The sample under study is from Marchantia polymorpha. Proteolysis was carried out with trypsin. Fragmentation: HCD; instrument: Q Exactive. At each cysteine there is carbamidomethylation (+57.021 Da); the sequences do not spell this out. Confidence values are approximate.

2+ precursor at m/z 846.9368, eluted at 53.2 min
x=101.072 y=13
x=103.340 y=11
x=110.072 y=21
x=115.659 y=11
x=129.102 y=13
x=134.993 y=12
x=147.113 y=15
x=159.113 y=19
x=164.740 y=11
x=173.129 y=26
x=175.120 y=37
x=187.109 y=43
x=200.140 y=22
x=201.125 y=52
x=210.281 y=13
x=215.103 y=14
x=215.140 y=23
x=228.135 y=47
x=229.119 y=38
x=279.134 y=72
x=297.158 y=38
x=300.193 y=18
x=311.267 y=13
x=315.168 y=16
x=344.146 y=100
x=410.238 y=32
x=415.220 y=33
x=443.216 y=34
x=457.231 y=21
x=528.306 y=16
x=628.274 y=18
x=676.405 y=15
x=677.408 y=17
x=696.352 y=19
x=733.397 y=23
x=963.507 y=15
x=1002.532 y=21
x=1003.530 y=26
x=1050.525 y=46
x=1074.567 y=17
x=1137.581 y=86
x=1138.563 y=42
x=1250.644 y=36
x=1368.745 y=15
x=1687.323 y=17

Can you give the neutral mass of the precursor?
The expression (m/z − 1.00728) × 2 evaluates to 1691.859 Da.

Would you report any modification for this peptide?
Modifications to report: none.

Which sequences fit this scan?
VEDVLSSTETESLKR (very strong)

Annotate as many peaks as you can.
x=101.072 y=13 ?
x=103.340 y=11 ?
x=110.072 y=21 ?
x=115.659 y=11 ?
x=129.102 y=13 ?
x=134.993 y=12 ?
x=147.113 y=15 ?
x=159.113 y=19 ?
x=164.740 y=11 ?
x=173.129 y=26 ?
x=175.120 y=37 y1
x=187.109 y=43 ?
x=200.140 y=22 ?
x=201.125 y=52 a2
x=210.281 y=13 ?
x=215.103 y=14 ?
x=215.140 y=23 ?
x=228.135 y=47 ?
x=229.119 y=38 b2
x=279.134 y=72 ?
x=297.158 y=38 ?
x=300.193 y=18 int. VLS
x=311.267 y=13 ?
x=315.168 y=16 ?
x=344.146 y=100 b3
x=410.238 y=32 ?
x=415.220 y=33 a4
x=443.216 y=34 b4
x=457.231 y=21 int. EDVL
x=528.306 y=16 ?
x=628.274 y=18 ?
x=676.405 y=15 ?
x=677.408 y=17 ?
x=696.352 y=19 ?
x=733.397 y=23 ?
x=963.507 y=15 y8
x=1002.532 y=21 ?
x=1003.530 y=26 ?
x=1050.525 y=46 ?
x=1074.567 y=17 ?
x=1137.581 y=86 y10
x=1138.563 y=42 ?
x=1250.644 y=36 y11
x=1368.745 y=15 ?
x=1687.323 y=17 ?

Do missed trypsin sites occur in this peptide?
1, on the C-terminal side of K14.